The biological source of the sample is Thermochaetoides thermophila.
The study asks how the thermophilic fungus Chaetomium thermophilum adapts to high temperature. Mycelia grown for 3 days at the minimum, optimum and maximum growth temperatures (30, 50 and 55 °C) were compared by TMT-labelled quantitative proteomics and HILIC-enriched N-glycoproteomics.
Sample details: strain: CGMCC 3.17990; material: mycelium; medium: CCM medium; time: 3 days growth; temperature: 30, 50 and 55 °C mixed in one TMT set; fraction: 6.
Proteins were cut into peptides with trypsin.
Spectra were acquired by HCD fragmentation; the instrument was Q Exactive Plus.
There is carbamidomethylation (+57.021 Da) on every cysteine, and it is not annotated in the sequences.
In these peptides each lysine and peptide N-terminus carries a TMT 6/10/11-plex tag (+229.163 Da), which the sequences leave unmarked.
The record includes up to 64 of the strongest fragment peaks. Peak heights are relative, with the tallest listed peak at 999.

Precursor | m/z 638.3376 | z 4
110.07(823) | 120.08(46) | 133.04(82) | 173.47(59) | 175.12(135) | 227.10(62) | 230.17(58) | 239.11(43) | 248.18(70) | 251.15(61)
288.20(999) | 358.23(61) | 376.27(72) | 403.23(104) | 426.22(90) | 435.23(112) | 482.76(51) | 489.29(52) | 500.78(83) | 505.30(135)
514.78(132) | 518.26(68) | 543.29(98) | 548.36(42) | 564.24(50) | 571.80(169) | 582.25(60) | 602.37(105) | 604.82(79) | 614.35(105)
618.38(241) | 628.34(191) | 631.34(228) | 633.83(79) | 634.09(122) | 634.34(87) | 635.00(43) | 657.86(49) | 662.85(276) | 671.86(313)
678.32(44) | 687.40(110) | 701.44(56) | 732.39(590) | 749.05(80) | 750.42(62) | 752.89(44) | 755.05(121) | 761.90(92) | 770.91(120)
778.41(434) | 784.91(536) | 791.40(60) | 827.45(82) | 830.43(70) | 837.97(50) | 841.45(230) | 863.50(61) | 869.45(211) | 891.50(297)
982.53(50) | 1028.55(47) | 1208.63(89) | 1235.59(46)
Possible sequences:
1. QFLCIHGGLSPELHTLDDLR (0.99)
Mods: only the fixed ones
Chemical formula: C110[13C]4H181N30[15N]O33S
Calculated monoisotopic mass: 2549.3263 Da
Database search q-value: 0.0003
Species: Chaetomium thermophilum
Order not fixed by the main ion series: P11-E12
Peak annotations: 110.07 H immonium; 120.08 F immonium; 133.04 C(cam) immonium; 175.12 y1; 227.10 PE internal; 230.17 whole tag; 239.11 HT internal; 251.15 IH internal; 288.20 y2; 358.23 b1; 403.23 y3; 426.22 y7-H2O(2+); 435.23 y7(2+); 482.76 y8-H2O(2+); 505.30 b2; 514.78 b6(2+); 518.26 y4; 543.29 b7(2+); 571.80 b8(2+); 604.82 y10(2+); 618.38 b3; 628.34 b9(2+); 631.34 y5; 633.83 p-H2O(4+); 634.09 p-NH3(4+); 634.34 p-NH3(4+) isotope; 662.85 b10-H2O(2+); 671.86 b10(2+); 732.39 y6; 750.42 a4; 752.89 y14-H2O(2+); 755.05 b18(3+); 761.90 y14(2+); 778.41 b4; 784.91 b12(2+); 830.43 y15(2+); 841.45 b13(2+); 863.50 a5; 869.45 y7; 891.50 b5; 982.53 y8; 1028.55 b6; 1208.63 y10